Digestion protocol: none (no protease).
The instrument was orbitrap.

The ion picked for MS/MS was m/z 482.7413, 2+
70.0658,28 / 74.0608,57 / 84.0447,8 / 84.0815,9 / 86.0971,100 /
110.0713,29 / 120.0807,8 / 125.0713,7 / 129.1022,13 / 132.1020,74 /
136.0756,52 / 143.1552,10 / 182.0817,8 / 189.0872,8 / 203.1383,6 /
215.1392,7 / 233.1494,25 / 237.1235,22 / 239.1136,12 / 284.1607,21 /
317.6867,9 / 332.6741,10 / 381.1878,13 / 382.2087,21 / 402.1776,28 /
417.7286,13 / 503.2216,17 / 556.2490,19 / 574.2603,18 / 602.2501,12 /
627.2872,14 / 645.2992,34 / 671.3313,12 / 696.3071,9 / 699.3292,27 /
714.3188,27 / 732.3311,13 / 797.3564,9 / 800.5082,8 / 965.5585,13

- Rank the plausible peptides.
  {"TYHTAASTL": "99%"}

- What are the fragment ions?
  132.10: y1, 233.15: y2, 402.18: b3, 503.22: b4, 574.26: b5, 645.30: b6, 732.33: b7, 215.14: y2-H2O, 556.25: b5-H2O, 627.29: b6-H2O, 714.32: b7-H2O, 74.06: a1, 237.12: a2, 189.09: ST internal, 239.11: HT internal, 381.19: HTAA internal, 86.10: immonium L/I, 110.07: immonium H, 136.08: immonium Y